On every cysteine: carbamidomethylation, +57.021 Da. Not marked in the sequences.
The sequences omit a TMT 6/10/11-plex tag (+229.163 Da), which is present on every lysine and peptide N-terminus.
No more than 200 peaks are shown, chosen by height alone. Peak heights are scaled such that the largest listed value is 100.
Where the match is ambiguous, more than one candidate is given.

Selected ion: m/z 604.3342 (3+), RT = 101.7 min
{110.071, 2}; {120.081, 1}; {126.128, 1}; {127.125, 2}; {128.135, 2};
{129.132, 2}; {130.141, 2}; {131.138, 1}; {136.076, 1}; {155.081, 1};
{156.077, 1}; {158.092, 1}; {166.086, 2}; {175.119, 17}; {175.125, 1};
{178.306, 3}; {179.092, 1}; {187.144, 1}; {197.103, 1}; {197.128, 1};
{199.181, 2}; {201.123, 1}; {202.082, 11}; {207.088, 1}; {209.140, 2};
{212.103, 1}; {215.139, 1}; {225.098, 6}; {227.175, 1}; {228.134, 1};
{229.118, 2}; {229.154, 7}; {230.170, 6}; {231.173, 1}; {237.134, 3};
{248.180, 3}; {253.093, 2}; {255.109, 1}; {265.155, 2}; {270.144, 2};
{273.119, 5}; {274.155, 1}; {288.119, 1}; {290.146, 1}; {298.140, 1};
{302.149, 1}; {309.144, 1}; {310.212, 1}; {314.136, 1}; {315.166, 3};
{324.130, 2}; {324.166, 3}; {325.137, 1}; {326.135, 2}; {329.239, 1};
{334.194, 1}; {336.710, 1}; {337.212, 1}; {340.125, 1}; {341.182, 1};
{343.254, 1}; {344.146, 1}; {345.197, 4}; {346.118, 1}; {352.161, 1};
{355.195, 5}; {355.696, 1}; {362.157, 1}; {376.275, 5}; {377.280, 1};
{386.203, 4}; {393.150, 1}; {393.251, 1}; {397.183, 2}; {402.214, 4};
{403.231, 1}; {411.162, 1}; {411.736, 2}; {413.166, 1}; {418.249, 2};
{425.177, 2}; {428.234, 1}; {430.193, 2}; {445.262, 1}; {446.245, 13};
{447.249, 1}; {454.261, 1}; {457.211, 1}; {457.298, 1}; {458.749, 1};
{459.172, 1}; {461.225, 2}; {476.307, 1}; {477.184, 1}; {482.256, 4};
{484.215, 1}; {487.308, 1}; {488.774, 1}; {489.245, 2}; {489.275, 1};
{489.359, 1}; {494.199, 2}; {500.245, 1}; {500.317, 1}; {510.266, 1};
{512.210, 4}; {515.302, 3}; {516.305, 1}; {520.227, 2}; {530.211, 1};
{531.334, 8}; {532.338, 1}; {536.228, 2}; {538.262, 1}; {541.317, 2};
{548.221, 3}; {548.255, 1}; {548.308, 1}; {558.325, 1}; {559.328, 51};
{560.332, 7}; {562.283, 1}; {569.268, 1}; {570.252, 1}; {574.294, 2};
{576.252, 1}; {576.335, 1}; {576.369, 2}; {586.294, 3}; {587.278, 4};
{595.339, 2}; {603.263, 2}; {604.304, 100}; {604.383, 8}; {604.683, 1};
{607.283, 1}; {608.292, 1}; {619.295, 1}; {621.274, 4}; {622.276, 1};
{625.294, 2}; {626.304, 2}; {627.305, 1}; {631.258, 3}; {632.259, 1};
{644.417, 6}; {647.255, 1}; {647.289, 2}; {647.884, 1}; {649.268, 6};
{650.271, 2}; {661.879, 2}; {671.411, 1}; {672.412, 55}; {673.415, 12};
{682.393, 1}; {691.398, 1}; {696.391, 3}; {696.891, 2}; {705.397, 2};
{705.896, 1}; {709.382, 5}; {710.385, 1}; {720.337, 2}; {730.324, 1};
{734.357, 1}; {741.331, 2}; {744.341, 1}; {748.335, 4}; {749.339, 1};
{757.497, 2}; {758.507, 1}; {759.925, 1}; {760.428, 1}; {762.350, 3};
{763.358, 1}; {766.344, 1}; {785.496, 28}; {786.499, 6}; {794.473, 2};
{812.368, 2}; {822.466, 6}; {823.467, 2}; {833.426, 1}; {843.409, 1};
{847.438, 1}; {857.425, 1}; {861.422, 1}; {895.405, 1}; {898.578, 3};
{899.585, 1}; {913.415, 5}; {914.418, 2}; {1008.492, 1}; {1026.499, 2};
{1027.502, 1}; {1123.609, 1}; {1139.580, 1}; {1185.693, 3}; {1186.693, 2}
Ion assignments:
166.09 y1
265.16 y2
402.21 y3
489.25 y4
626.30 y5
741.33 y6
812.37 y7
913.42 y8
457.21 y8(2+)
1026.50 y9
1139.58 y10
345.20 b1
446.25 b2
559.33 b3
672.41 b4
785.50 b5
898.58 b6
1185.69 b9
661.88 b10(2+)
705.40 b11(2+)
608.29 y5-H2O
895.41 y8-H2O
1008.49 y9-H2O
428.23 b2-H2O
541.32 b3-H2O
696.39 b11-H2O(2+)
418.25 a2
531.33 a3
644.42 a4
757.50 a5
187.14 int. TL-CO
197.10 int. HS-CO
197.13 int. TL-H2O
199.18 int. LI-CO
207.09 int. HS-H2O
209.14 int. HV-CO
215.14 int. TL
225.10 int. HS
227.18 int. LI
237.13 int. HV
253.09 int. DH
288.12 int. TAD
324.13 int. ADH
324.17 int. SHV
340.13 int. DHS
344.15 int. HSH-H2O
362.16 int. HSH
411.16 int. ADHS
425.18 int. TADH
461.23 int. HSHV
477.18 int. DHSH
110.07 imm. H
120.08 imm. F
230.17 whole tag
126.13 tag reporter
127.13 tag reporter
128.14 tag reporter
129.13 tag reporter
130.14 tag reporter
131.14 tag reporter
231.17 whole tag+i
447.25 b2+i
532.34 a3+i
560.33 b3+i
627.31 y5+i
673.42 b4+i
696.89 b11-H2O(2+)+i
705.90 b11(2+)+i
758.51 a5+i
786.50 b5+i
899.59 b6+i
914.42 y8+i
1027.50 y9+i
1186.69 b9+i
Top candidate: DTLILITADHSHVF (confidence 0.99)
Formula: C80[13C]4H132N19[15N]O24
Monoisotopic mass: 1809.9828 Da
Precursor mass error: -1.1 ppm
Bonds covered: 13 of 13
Protein: Alkaline phosphatase (Alpi, F8VPQ6)
Residues: 369-382
Protein's organism: Mus musculus
Neutral mass: 1809.981 Da
Peptide ends: one end was not made by the enzyme

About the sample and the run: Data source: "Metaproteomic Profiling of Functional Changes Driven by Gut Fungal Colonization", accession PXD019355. Material from Mus musculus was analysed. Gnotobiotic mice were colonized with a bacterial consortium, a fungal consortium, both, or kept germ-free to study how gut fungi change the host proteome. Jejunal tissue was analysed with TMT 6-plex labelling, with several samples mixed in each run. Conditions of this sample: material: jejunal tissue. The proteins were cleaved with trypsin. Instrument = Orbitrap Fusion Lumos; fragmentation = HCD.